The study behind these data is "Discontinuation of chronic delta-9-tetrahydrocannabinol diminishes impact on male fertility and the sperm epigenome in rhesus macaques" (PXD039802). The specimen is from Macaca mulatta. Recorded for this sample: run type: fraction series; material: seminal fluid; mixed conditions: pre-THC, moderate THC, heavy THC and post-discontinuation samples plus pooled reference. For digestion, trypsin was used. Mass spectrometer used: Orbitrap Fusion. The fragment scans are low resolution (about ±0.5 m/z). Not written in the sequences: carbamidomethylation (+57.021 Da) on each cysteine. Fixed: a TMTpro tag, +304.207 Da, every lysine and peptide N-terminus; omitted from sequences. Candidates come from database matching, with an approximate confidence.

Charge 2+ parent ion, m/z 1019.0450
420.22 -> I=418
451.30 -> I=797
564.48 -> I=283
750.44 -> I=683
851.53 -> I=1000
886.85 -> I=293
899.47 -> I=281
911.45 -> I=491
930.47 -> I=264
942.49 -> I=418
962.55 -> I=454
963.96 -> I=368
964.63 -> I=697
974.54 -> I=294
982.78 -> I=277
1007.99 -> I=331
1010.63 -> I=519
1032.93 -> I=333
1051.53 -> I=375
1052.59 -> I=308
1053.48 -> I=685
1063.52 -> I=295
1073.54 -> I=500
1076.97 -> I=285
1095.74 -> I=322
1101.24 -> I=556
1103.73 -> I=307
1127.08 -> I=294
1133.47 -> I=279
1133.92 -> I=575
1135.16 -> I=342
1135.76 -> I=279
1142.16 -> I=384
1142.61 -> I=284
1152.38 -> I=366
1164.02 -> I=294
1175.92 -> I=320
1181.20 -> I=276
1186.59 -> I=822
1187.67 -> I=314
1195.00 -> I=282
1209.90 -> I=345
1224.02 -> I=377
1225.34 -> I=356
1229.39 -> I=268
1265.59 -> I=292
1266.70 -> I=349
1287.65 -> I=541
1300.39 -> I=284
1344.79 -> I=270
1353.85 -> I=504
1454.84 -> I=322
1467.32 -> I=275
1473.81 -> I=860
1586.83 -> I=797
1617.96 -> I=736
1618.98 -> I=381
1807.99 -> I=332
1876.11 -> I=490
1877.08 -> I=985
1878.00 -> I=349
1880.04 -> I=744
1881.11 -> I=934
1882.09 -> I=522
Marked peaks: 451.30 y1 +K | 564.48 y2 +L | 750.44 y4 +GE | 851.53 y5 +T | 964.63 y6 +L | 1095.74 y7 +M | 1209.90 y8 +N | 1266.70 y9 +G | 1353.85 y10 +S | 1454.84 y11 +T | 1617.96 y12 +Y | 420.22 b1 +D | 942.49 b6 | 1073.54 b7 +M | 1186.59 b8 +L | 1287.65 b9 +T | 1344.79 b10 +G | 1473.81 b11 +E | 1586.83 b12 +L | 1187.67 b8 13C | 1618.98 y12 13C
Sequence: DYTSGNMLTGELK - 99%
Formula: C76[13C]14H147N17[15N]4O29S
Precursor mass error: +0.4 ppm
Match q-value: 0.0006
Measured neutral mass: 2036.075 Da